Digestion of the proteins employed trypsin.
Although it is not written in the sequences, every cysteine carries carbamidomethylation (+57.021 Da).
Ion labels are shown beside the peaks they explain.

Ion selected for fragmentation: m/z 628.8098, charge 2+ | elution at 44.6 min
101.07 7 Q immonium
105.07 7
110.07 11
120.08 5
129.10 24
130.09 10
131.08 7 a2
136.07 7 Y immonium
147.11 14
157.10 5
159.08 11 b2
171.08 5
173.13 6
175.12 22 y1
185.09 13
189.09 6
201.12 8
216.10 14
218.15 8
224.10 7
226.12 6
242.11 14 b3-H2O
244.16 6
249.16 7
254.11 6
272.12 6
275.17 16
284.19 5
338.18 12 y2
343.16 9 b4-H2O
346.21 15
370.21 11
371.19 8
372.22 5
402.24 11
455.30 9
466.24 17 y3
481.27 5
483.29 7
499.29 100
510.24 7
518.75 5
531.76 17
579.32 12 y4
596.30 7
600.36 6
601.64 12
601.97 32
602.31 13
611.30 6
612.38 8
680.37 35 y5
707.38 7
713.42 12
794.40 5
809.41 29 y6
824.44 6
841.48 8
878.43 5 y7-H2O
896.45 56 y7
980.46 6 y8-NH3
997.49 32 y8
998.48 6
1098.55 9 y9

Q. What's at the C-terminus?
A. Arginine (R)

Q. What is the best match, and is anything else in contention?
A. ASTTSETIQYR (very strong)

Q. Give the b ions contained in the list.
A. b2.

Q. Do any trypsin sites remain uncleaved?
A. Missed sites: 0.

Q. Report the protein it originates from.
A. Corticotropin-releasing factor receptor 1 (Crhr1, P35347), residues 300 to 310; the same sequence is also encoded elsewhere (other genes: 1).

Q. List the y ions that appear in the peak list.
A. y1, y2, y3, y4, y5, y6, y7, y8 and y9.